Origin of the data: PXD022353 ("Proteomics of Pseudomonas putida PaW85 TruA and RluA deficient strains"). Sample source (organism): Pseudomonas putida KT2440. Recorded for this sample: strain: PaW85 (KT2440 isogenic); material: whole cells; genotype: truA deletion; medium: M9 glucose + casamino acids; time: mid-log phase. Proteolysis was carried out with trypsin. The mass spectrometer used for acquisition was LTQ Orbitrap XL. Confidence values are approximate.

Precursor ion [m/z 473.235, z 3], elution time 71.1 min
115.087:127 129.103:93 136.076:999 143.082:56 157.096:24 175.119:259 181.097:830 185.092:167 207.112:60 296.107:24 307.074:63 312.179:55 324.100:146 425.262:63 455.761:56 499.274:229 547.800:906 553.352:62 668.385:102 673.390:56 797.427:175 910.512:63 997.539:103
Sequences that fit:
1) YC[+57.0215]PSIEDKIHR 0.99
Modifications: carbamidomethylation on C2
Observed mass: 1416.683 Da
Explained peaks: 136.076 imm(Y) | 157.096 int. PS-CO | 175.119 y1 | 185.092 int. PS | 296.107 a2 | 312.179 y2 | 324.100 b2 | 425.262 y3 | 455.761 y7²⁺ | 499.274 y8²⁺ | 547.800 y9²⁺ | 553.352 y4 | 668.385 y5 | 797.427 y6 | 910.512 y7 | 997.539 y8